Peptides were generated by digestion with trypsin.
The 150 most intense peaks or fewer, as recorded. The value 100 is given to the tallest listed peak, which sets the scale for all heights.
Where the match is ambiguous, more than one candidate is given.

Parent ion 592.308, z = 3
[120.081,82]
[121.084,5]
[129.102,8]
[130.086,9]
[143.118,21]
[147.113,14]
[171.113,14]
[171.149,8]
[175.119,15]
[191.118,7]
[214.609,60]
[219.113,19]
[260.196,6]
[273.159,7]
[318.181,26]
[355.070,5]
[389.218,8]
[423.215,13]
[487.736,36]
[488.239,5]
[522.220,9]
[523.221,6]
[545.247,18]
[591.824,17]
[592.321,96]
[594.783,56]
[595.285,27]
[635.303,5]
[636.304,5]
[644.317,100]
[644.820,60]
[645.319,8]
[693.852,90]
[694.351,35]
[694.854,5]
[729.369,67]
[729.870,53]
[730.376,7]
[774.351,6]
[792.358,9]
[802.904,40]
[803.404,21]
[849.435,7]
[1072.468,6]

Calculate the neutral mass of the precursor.
The expression (m/z − 1.00728) × 3 evaluates to 1773.902 Da.

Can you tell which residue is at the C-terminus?
That is arginine (R).

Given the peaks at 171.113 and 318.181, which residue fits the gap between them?
Observed difference: 147.068. Matching residue: phenylalanine (F). Residue mass: 147.068.

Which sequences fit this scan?
#1 GLFAVVVDENEREAAR | 99%

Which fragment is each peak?
644.317: y11++; 693.852: y12++; 120.081: immonium F; 729.369: y13++; 644.820: y11++ isotope; 594.783: y10++; 729.870: y13++ isotope; 802.904: y14++; 487.736: y8++; 694.351: y12++ isotope; 595.285: y10++ isotope; 318.181: b3; 143.118: a2; 803.404: y14++ isotope; 219.113: internal-FA; 545.247: y9++; 175.119: y1; 171.113: b2; 423.215: y7++; 389.218: b4; 645.319: y11++ 2nd isotope; 191.118: internal-FA-CO; 730.376: y13++ 2nd isotope; 1072.468: y9-NH3; 121.084: immonium F isotope; 488.239: y8++ isotope; 694.854: y12++ 2nd isotope

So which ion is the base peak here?
The peak at m/z 644.317 is assigned to y11++, which represents the last 11 residues (VVDENEREAAR), charge 2+.

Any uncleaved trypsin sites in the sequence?
The enzyme failed to cut after R12, giving a count of 1.

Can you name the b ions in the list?
b2, b3 and b4.

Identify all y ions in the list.
y1, y7, y8, y9, y10, y11, y12, y13 and y14.